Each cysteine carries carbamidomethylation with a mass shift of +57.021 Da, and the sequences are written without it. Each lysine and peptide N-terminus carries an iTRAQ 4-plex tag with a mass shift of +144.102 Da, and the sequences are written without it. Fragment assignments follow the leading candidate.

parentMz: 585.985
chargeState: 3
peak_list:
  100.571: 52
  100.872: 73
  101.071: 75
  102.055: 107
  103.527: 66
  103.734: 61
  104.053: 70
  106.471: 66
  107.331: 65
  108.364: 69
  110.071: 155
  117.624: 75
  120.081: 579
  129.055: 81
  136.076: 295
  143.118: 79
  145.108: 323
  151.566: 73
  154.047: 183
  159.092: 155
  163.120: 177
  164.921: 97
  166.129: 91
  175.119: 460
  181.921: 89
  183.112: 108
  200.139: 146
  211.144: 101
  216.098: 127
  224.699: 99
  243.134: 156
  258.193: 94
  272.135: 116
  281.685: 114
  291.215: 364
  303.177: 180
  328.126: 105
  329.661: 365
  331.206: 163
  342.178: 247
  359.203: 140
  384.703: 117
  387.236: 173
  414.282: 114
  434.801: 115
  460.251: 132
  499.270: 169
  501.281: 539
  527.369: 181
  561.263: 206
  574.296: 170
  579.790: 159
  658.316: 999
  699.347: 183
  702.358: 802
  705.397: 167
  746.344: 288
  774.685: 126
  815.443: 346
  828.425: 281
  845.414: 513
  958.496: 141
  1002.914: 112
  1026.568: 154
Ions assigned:
ion	m/z
y_5	658.316
b_4	702.358
y_1	175.119
y_5++	329.661
b_5	815.443
tag ion	145.108
y_7	828.425
y_4	561.263
y_2	303.177
b_2	387.236
immonium W	159.092
immonium E	102.055
immonium Q	101.071
Possible identities:
1. EIWELIGIPEEQR (99%)
Mods: only the fixed ones
Elemental formula: C77[13C]3H126N19[15N]O24
Theoretical neutral mass: 1754.9325 Da
Share of listed intensity explained: 36%
Source protein: Protein regulator of cytokinesis 1 (Prc1, Q99K43)
Precursor neutral mass: 1754.933 Da

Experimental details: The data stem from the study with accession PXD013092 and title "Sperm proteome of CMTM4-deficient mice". The sample originates from Mus musculus. Conditions of this sample: material: sperm; itraq mix: Cmtm4 knockout and wild type. The protein sample was treated with trypsin for digestion. Spectra were acquired on Q Exactive.